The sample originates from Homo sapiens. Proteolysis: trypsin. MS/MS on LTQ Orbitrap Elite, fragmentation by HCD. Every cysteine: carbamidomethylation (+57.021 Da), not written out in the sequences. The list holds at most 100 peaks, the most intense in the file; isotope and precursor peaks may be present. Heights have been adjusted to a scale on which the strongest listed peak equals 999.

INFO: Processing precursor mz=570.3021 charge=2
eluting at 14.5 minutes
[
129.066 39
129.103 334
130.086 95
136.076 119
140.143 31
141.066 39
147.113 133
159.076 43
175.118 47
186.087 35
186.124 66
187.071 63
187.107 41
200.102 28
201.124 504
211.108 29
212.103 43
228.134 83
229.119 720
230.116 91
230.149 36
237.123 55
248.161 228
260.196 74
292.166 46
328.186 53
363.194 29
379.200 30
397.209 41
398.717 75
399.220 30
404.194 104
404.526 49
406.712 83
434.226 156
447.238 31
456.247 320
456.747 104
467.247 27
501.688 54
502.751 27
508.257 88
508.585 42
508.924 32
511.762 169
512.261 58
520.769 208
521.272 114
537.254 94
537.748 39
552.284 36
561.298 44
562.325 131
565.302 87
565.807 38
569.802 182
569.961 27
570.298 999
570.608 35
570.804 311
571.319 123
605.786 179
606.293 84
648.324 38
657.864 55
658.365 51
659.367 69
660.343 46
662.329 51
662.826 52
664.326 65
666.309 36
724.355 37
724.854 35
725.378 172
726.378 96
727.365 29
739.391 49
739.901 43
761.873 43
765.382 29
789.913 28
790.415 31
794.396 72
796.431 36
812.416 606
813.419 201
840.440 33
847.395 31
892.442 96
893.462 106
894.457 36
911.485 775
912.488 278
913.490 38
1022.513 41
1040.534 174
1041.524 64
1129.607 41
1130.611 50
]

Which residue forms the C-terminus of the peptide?
K, lysine.

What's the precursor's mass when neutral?
1138.590 Da, found by subtracting 1.00728 from the m/z and multiplying the difference by 2.

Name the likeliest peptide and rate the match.
VQ[Deamidated]VSYKGETK, 99%

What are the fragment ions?
m/z 570.298: p++
m/z 911.485: y8
m/z 229.119: b2
m/z 812.416: y7
m/z 201.124: a2
m/z 129.103: y1-H2O
m/z 456.247: y8++
m/z 570.804: p++ isotope
m/z 912.488: y8 isotope
m/z 248.161: y2
m/z 520.769: y9++
m/z 813.419: y7 isotope
m/z 1040.534: y9
m/z 725.378: y6
m/z 511.762: y9-H2O++
m/z 434.226: y4
m/z 147.113: y1
m/z 562.325: y5
m/z 136.076: Imm-Y
m/z 521.272: y9++ isotope
m/z 893.462: y8-H2O
m/z 456.747: y8++ isotope
m/z 892.442: b8
m/z 726.378: y6 isotope
m/z 130.086: y1-NH3
m/z 406.712: y7++
m/z 794.396: y7-H2O
m/z 186.124: internal KG
m/z 187.071: internal GE
m/z 512.261: y9-H2O++ isotope
m/z 328.186: b3
m/z 292.166: internal YK
m/z 561.298: p-H2O++
m/z 159.076: internal GE-CO
m/z 397.209: b4-H2O
m/z 187.107: internal VS
m/z 1022.513: y9-H2O
m/z 913.490: y8 2nd isotope
m/z 230.149: y2-H2O
m/z 447.238: y8-H2O++
m/z 379.200: internal SYK
m/z 363.194: y6++
m/z 211.108: b2-H2O

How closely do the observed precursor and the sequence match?
Expected m/z 570.3008; deviation +2.3 ppm.